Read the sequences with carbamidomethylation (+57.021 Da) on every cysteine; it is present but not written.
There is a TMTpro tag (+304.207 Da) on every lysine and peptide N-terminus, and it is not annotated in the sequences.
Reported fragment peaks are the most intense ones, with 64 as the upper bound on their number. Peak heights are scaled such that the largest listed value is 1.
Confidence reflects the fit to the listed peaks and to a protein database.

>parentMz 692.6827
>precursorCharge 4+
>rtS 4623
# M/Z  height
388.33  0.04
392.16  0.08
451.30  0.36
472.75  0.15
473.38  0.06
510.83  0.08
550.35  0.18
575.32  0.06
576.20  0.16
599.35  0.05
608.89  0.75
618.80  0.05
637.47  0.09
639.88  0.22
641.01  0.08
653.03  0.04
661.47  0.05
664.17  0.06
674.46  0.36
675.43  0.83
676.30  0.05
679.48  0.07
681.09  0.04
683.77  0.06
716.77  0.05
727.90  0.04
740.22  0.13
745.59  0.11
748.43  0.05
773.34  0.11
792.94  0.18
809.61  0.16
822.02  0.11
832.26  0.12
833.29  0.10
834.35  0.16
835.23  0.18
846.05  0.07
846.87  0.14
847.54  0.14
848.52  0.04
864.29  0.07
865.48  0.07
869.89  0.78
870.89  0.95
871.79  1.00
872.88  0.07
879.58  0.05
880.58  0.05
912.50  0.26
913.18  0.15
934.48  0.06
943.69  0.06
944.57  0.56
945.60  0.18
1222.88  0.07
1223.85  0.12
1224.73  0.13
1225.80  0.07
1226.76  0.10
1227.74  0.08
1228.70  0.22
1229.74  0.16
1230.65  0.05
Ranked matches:
- SPVKEEIKPPAEVK (99%)
Calculated mass: 2766.7001 Da
Bonds covered: 9 of 13
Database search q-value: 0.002
Source protein: Neurofilament heavy polypeptide (Nefh, P16884)
Residues: 788-801
Organism: Rattus norvegicus
Neutral mass: 2766.702 Da
Order not fixed by the main ion series: P2-K4, I7-K8, P10-A11
Interpreted peaks: 451.30 (y1), 550.35 (y2), 679.48 (y3), 847.54 (y5), 944.57 (y6), 472.75 (y6^2), 745.59 (y8^2), 792.94 (y13^3), 392.16 (b1), 510.83 (b4^2), 575.32 (b5^2), 639.88 (b6^2), 912.50 (b8^2), 608.89 (b8^3), 740.22 (b12^3), 773.34 (b13^3), 661.47 (y3-H2O), 848.52 (y5 M+1), 945.60 (y6 M+1)

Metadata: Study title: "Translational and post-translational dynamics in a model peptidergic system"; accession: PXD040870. This sample is of Rattus norvegicus origin. Sample details: strain: Sprague Dawley; material: supraoptic nucleus (neuronal cell bodies); group: treatments mixed within TMT plex: control and 48 h water deprivation; fraction: 12. Proteolysis: trypsin. Fragment spectra were generated by CID and measured on Orbitrap Fusion Lumos. Fragment masses are of low resolution, good to about 0.5 m/z.